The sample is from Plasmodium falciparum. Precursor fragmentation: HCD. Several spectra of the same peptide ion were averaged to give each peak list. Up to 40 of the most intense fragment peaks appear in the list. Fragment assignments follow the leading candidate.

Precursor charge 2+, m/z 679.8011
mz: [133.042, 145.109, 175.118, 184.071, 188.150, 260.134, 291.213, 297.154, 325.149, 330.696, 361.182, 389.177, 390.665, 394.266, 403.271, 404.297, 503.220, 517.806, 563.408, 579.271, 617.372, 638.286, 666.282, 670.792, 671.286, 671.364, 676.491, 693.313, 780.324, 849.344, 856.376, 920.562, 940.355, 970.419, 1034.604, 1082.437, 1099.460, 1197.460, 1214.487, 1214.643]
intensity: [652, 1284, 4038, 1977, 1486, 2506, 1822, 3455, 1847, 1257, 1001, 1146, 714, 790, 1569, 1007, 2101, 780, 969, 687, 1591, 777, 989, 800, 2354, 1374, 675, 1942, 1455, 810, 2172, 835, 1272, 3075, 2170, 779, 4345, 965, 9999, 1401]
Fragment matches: 175.118 is y1 +R; 579.271 is y4 +C[Carbamidomethyl]ML; 693.313 is y5 +N; 856.376 is y6 +Y; 970.419 is y7 +N; 1099.460 is y8 +E; 260.134 is b1 +[iTRAQ4plex]-D; 389.177 is b2 +E; 503.220 is b3 +N; 666.282 is b4 +Y; 780.324 is b5 +N; 940.355 is b6 +C[Carbamidomethyl]; 1082.437 is y8-NH3; 361.182 is a2; 638.286 is a4; 670.792 is precursor-H2O++; 671.286 is precursor-NH3++; 133.042 is Imm-C(cam); 145.109 is whole tag
Interpretation: [iTRAQ4plex]-DENYNC[Carbamidomethyl]MLR, 0.99
PTMs: an iTRAQ 4-plex tag on the N-terminus and carbamidomethylation on C6
Calculated monoisotopic mass: 1357.5877 Da
Share of listed intensity explained: 47%
Order not fixed by the main ion series: M7-L8